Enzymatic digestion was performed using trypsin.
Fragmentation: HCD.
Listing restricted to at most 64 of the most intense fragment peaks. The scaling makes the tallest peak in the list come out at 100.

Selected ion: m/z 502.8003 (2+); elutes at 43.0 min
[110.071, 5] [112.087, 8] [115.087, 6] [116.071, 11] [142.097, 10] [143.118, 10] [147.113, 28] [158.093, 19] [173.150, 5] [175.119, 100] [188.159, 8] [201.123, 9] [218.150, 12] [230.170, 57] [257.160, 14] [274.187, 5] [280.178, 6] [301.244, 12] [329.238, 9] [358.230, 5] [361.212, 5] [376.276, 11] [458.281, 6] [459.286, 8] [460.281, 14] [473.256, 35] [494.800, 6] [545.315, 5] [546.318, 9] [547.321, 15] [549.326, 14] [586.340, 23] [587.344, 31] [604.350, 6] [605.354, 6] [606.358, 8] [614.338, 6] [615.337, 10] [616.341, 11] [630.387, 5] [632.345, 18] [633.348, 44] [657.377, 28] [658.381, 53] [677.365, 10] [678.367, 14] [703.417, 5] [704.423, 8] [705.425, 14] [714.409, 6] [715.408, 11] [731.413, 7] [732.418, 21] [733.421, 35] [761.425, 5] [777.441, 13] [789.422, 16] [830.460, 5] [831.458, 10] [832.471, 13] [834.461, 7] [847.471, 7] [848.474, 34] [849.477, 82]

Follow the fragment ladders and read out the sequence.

The precursor m/z of 502.8003 at charge 2+ translates to a neutral mass of 1003.586 Da.

We read the y series from the C-terminus, starting from water plus a proton (19.018):
y1 175.119: +156.101 = R
y2 274.187: +99.068 = V
y(n) 547.321: +273.134 = a gap (could be C(+57.02) + L/I, in either order)
From the final y ion to the full peptide (MH+): 457.27 = a gap (could be D + L/I, or E + V, or M + P, after taking off the terminal +229.16, in either order)

We read the b series from the N-terminus, starting from a proton (1.007):
b1 329.238: +328.231 = V with the terminal +229.16
b2 458.281: +129.043 = E
b3 545.315: +87.034 = S
b4 632.345: +87.030 = S
b5 731.413: +99.068 = V
Step from the final b ion to the whole peptide (MH+ - H2O): 255.17 = a gap (could be R + V, in either order)

The peptide comes out as [TMT6plex]-VESSVVR, calculated mass 1003.586 Da.

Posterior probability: 0.99
Peak annotations: 112.087 is imm. R-NH3 | 158.093 is y1-NH3 | 175.119 is y1 | 230.170 is whole tag | 257.160 is y2-NH3 | 274.187 is y2 | 301.244 is a1 | 329.238 is b1 | 458.281 is b2 | 545.315 is b3 | 547.321 is y5 | 604.350 is a4 | 614.338 is b4-H2O | 632.345 is b4 | 703.417 is a5 | 731.413 is b5